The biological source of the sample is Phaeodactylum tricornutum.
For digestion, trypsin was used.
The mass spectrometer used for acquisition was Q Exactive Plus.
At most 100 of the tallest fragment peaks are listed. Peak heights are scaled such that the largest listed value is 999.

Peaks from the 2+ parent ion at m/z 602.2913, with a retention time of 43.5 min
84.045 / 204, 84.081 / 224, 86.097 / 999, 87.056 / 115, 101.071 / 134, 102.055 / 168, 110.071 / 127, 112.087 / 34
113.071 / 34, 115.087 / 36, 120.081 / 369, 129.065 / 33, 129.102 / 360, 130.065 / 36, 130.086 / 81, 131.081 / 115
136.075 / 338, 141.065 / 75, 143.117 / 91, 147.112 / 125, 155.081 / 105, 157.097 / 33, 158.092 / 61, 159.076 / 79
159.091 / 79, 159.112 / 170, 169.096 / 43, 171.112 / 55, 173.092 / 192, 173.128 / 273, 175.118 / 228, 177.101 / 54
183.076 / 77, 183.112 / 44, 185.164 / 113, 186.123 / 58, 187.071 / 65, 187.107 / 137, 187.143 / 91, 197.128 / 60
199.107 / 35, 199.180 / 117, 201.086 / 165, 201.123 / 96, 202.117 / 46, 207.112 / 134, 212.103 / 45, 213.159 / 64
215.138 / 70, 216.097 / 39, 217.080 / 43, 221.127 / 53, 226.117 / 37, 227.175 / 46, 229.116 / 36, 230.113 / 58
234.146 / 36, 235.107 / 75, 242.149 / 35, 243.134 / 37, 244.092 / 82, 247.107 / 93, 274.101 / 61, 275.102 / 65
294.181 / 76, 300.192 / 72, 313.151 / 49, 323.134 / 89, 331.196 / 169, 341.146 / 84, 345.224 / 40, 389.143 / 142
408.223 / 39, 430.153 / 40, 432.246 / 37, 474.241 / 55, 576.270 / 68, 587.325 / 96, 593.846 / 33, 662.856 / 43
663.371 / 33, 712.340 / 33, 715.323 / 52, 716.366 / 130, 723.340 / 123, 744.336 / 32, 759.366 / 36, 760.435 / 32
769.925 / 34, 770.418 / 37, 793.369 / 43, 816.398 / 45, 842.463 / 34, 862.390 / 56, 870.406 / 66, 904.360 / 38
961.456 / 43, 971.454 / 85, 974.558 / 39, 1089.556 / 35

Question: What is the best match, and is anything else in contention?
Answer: [-17.0265]-QYNVELNQGR (0.99)

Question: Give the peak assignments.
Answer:
175.118: y1+
474.241: y4+
587.325: y5+
716.366: y6+
408.223: y7++
275.102: b2+
389.143: b3+
158.092: y1-NH3+
84.045: a1+
247.107: a2+
86.097: imm(L/I)
87.056: imm(N)
101.071: imm(Q)
102.055: imm(E)
112.087: imm(R-NH3)
136.075: imm(Y)

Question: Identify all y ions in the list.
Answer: y1, y4, y5, y6 and y7.

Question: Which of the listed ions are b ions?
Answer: b2 and b3.

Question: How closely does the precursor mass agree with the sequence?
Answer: The error is 0.0 ppm relative to the theoretical m/z of 602.2913.

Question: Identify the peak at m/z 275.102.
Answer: The peak at m/z 275.102 is assigned to b2+, which represents the first 2 residues (QY), charge 1+.